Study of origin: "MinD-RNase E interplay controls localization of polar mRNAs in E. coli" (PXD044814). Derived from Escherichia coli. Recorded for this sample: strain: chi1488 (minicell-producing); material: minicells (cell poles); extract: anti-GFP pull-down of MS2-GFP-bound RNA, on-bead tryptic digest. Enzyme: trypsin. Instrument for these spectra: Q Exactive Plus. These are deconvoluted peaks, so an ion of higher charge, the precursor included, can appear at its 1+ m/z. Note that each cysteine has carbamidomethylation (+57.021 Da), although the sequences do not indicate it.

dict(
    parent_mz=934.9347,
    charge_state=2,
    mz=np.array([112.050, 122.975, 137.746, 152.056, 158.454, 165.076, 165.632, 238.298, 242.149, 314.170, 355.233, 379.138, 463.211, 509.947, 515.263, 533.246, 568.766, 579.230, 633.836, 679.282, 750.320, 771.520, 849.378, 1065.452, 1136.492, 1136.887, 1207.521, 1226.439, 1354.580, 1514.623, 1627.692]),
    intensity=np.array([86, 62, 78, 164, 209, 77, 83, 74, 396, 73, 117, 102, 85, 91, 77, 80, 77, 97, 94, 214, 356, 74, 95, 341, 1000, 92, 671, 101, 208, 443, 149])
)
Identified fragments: 463.21 (y3 +CQR); 679.28 (y5 +TD); 750.32 (y6 +A); 849.38 (y7 +V); 1065.45 (y9 +ES); 1136.49 (y10 +A); 1207.52 (y11 +A); 1354.58 (y12 +F); 1514.62 (y13 +C); 1627.69 (y14 +L); 242.15 (b3 +AAV); 355.23 (b4 +L); 515.26 (b5 +C); 379.14 (internal-CFA)
Leading candidate: AAVLCFAAESVATDCQR - 0.99
Molecular formula: C77H125N23O27S2 | Calculated monoisotopic mass: 1867.8557 Da | Precursor mass error: -0.4 ppm | Explained intensity: 73% | Bond coverage: 10 of 16 | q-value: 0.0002 | Organism: Escherichia coli | Order not shown by the fragments: A1-V3, E9-S10, T13-D14, C15-R17